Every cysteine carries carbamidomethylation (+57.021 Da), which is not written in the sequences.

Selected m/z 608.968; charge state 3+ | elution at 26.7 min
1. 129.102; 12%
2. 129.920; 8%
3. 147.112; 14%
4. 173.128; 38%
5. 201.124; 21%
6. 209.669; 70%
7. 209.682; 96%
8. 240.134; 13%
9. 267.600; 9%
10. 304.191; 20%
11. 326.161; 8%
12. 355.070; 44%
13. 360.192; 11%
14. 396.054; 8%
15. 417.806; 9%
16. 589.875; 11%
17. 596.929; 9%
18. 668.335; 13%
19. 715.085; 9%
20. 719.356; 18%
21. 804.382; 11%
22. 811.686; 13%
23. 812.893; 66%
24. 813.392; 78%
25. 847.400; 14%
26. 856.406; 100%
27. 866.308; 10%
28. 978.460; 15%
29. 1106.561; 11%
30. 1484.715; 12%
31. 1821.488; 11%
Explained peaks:
y1-H2O 129.102
y1 147.112
a2 173.128
b2 201.124
b3-H2O 240.134
y12++ 668.335
y15-NH3++ 804.382
y15++ 812.893
y15++ isotope 813.392
y16-H2O++ 847.400
y16++ 856.406
y8 978.460
y9 1106.561
Rank 1: LSGMTGTAKTEETELEK
Reliability: 0.90
Not ruled out: nothing close
PTMs: none | Calculated mass: 1823.8823 Da | Intensity explained: 52% | Cleavages seen: 6 of 16 | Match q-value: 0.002 | Taxon: Synechocystis sp. | Order taken from the database: G3-T5, G6-A8, T10-E16

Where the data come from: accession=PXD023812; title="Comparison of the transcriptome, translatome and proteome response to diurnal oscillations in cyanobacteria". Sample source (organism): Synechocystis sp. PCC 6803 substr. GT-I. Experimental condition: strain: PCC 6803 substrain GT-I; material: cells; medium: BG-11; setting: turbidostat photobioreactor, artificial day-night light regime, 7% CO2. The sample was digested using trypsin. Instrument = Q Exactive HF; fragmentation = HCD.